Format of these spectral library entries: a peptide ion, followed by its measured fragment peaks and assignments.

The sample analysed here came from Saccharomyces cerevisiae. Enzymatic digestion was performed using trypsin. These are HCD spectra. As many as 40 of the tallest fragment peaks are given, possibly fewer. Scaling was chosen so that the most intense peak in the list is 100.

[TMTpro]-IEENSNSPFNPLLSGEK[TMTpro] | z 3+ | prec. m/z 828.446
moz 178.398, y 35 | moz 183.149, y 22, id internal-PL-CO | moz 211.144, y 27, id internal-PL | moz 217.133, y 19, id internal-PF-CO
moz 230.170, y 31 | moz 233.180, y 12 | moz 245.128, y 16, id internal-PF | moz 305.214, y 27, id whole tag
moz 359.171, y 39, id internal-PFN | moz 376.251, y 62 | moz 392.246, y 20 | moz 418.298, y 24, id b1+
moz 451.320, y 58, id y1+ | moz 539.771, y 18 | moz 547.341, y 15, id b2+ | moz 552.367, y 35
moz 580.361, y 15, id y2+ | moz 637.384, y 54, id y3+ | moz 650.332, y 13 | moz 676.383, y 19, id b3+
moz 715.430, y 100 | moz 724.415, y 98, id y4+ | moz 763.414, y 19 | moz 790.425, y 30, id b4+
moz 837.499, y 37, id y5+ | moz 877.455, y 21, id b5+ | moz 926.477, y 25 | moz 927.480, y 33
moz 966.034, y 34 | moz 991.499, y 39, id b6+ | moz 1047.635, y 39, id y7+ | moz 1050.537, y 20, id a7+
moz 1060.521, y 26, id b7-H2O+ | moz 1078.531, y 88, id b7+ | moz 1153.134, y 15 | moz 1161.147, y 46
moz 1161.646, y 81 | moz 1322.654, y 14, id b9+ | moz 1436.696, y 22, id b10+ | moz 1770.923, y 16
Confidence in the match: 0.99

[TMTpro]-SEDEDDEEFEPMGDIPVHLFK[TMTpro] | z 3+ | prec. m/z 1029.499
moz 110.071, y 27, id imm H | moz 120.081, y 27, id imm F | moz 178.392, y 62 | moz 178.399, y 92
moz 251.150, y 22, id internal-HL | moz 334.187, y 19, id internal-PVH | moz 355.197, y 23 | moz 401.148, y 63, id internal-PMGD
moz 424.769, y 41, id y4++ | moz 436.256, y 13 | moz 451.320, y 63, id y1+ | moz 479.294, y 12
moz 521.288, y 16, id b2+ | moz 522.831, y 14, id y6++ | moz 598.388, y 100, id y2+ | moz 636.315, y 24, id b3+
moz 709.403, y 16 | moz 711.472, y 57, id y3+ | moz 735.422, y 15 | moz 765.358, y 21, id b4+
moz 779.442, y 13, id y11++ | moz 779.943, y 26 | moz 803.436, y 18 | moz 848.530, y 50, id y4+
moz 880.384, y 30, id b5+ | moz 995.412, y 52, id b6+ | moz 1009.551, y 13 | moz 1044.651, y 79, id y6+
moz 1108.613, y 16 | moz 1124.453, y 38, id b7+ | moz 1225.505, y 13, id a8+ | moz 1253.498, y 52, id b8+
moz 1372.573, y 12, id a9+ | moz 1379.769, y 12 | moz 1400.563, y 19, id b9+ | moz 1501.605, y 12, id a10+
moz 1529.606, y 57, id b10+ | moz 1557.882, y 23, id y11+ | moz 1605.865, y 51 | moz 1930.765, y 12
Confidence in the match: 0.99

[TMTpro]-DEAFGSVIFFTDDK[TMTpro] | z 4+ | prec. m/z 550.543
moz 120.081, y 100, id imm F | moz 173.128, y 5 | moz 178.397, y 25 | moz 217.082, y 5, id internal-TD
moz 226.118, y 12 | moz 230.170, y 4 | moz 233.165, y 7, id internal-IF-CO | moz 261.160, y 6, id internal-IF
moz 267.149, y 5, id internal-FF-CO | moz 274.118, y 5 | moz 295.144, y 4, id internal-FF | moz 305.214, y 8, id whole tag
moz 384.199, y 5 | moz 388.288, y 7 | moz 418.298, y 5 | moz 420.242, y 13, id b1+
moz 447.221, y 5 | moz 451.320, y 48, id y1+ | moz 476.311, y 4 | moz 482.759, y 4
moz 496.755, y 6 | moz 521.290, y 7, id a2+ | moz 566.348, y 29, id y2+ | moz 590.346, y 5
moz 592.328, y 7, id a3+ | moz 620.322, y 65, id b3+ | moz 644.468, y 6 | moz 661.384, y 7
moz 681.374, y 27, id y3+ | moz 764.411, y 6, id y4-H2O+ | moz 767.390, y 9, id b4+ | moz 782.422, y 17, id y4+
moz 824.411, y 6, id b5+ | moz 893.432, y 21, id b6-H2O+ | moz 911.444, y 11, id b6+ | moz 929.490, y 6, id y5+
moz 992.500, y 7, id b7-H2O+ | moz 1010.511, y 14, id b7+ | moz 1076.558, y 8, id y6+ | moz 1123.595, y 5, id b8+
Confidence in the match: 0.99

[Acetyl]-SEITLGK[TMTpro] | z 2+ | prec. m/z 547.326
moz 112.039, y 4 | moz 178.394, y 1 | moz 187.144, y 8, id internal-IT-CO | moz 197.128, y 8, id internal-IT-H2O
moz 199.071, y 6 | moz 215.139, y 11, id internal-IT | moz 225.123, y 2 | moz 230.170, y 4
moz 233.180, y 2 | moz 241.082, y 42, id b2-H2O+ | moz 259.093, y 11, id b2+ | moz 305.215, y 3, id whole tag
moz 308.161, y 10 | moz 308.193, y 1 | moz 326.171, y 13 | moz 344.182, y 11, id a3+
moz 372.177, y 14, id b3+ | moz 388.289, y 2 | moz 404.283, y 3 | moz 418.299, y 1
moz 437.203, y 5 | moz 451.321, y 17, id y1+ | moz 455.214, y 34, id b4-H2O+ | moz 473.225, y 14, id b4+
moz 490.332, y 1, id y2-H2O+ | moz 505.331, y 2 | moz 507.340, y 2 | moz 508.342, y 100, id y2+
moz 540.303, y 1 | moz 564.405, y 2 | moz 568.298, y 1, id b5-H2O+ | moz 621.426, y 34, id y3+
moz 633.390, y 3 | moz 704.463, y 2, id y4-H2O+ | moz 722.474, y 36, id y4+ | moz 761.448, y 3
moz 780.479, y 2 | moz 835.557, y 1, id y5+
Confidence in the match: 0.99

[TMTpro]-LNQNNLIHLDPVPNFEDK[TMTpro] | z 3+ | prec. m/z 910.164
moz 110.071, y 18, id imm H | moz 178.391, y 7 | moz 178.396, y 100 | moz 212.103, y 6, id internal-PN
moz 230.170, y 6 | moz 305.214, y 7, id whole tag | moz 348.166, y 6 | moz 366.176, y 10, id internal-HLD
moz 388.288, y 8 | moz 418.298, y 9, id b1+ | moz 436.233, y 6 | moz 444.747, y 18
moz 451.320, y 25, id y1+ | moz 501.288, y 21 | moz 533.822, y 9 | moz 566.347, y 11, id y2+
moz 590.365, y 17 | moz 626.360, y 18, id b8++ | moz 660.400, y 7, id b3+ | moz 695.390, y 6, id y3+
moz 703.410, y 7 | moz 703.915, y 17 | moz 740.416, y 16, id b10++ | moz 740.918, y 21, id b10++ iso1
moz 760.458, y 6 | moz 824.479, y 6 | moz 838.976, y 6 | moz 842.452, y 8, id y4+
moz 888.484, y 19, id b5+ | moz 889.137, y 7 | moz 973.576, y 9, id a6+ | moz 1001.569, y 35, id b6+
moz 1053.552, y 57, id y6+ | moz 1097.634, y 8, id b7-NH3+ | moz 1114.651, y 27, id b7+ | moz 1153.623, y 6
moz 1179.725, y 8 | moz 1249.673, y 17, id y8+ | moz 1880.422, y 6 | moz 1999.004, y 6
Confidence in the match: 0.90